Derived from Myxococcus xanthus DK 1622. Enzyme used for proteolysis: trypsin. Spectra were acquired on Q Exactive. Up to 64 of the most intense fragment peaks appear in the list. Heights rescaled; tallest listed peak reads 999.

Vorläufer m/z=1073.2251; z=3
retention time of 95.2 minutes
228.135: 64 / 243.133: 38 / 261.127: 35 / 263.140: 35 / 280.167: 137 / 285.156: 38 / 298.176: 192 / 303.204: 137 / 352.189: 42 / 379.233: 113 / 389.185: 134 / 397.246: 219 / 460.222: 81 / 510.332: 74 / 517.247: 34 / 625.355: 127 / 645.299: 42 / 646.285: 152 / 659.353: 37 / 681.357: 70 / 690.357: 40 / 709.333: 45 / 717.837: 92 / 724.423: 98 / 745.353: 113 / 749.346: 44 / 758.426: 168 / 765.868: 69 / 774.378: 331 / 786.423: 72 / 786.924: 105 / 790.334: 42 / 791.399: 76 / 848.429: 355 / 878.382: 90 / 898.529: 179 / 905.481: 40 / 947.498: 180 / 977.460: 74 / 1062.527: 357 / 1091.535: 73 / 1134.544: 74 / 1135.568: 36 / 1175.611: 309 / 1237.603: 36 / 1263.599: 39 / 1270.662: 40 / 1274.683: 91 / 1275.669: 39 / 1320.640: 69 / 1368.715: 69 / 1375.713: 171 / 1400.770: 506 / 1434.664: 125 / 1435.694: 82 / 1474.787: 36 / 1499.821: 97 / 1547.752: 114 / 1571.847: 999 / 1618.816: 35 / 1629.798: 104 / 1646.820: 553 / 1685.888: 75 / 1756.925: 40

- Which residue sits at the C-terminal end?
  Residue: lysine (K).

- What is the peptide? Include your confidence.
  KIGMTQVFNDEGNLVPVTVIDVGTC(cam)QVVGK
Conf.: 0.99
Next best: none close

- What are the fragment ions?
  y15 at 1571.847, b15 at 1646.820, y10 at 1062.527, y8 at 848.429, b14(2+) at 774.378, y11 at 1175.611, internal VPVT at 397.246, internal PVT at 298.176, y9 at 947.498, y13 at 1375.713, b7 at 758.426, internal PVT-H2O at 280.167, y3 at 303.204, internal PVTVID at 625.355, b13 at 1434.664, b14 at 1547.752, y15(2+) isotope at 786.924, b15-NH3 at 1629.798, b13(2+) at 717.837, y12 at 1274.683, internal MTQV at 460.222, y7 at 791.399, internal PVTVI at 510.332, b10 at 1134.544, y21-NH3(2+) at 1091.535, y15(2+) at 786.423, b14-NH3(2+) at 765.868, b12 at 1320.640, internal QV at 228.135, b13-NH3(2+) at 709.333, b8 at 905.481, y6 at 690.357, b11 at 1263.599, internal GNL at 285.156, b6 at 659.353, y14 at 1474.787, a15 at 1618.816

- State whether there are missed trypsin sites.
  Total missed: 1 (after K1).

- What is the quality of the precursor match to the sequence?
  Calculated m/z: 1073.2247; error: +0.4 ppm.

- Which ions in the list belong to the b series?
  b6, b7, b8, b10, b11, b12, b13, b14 and b15.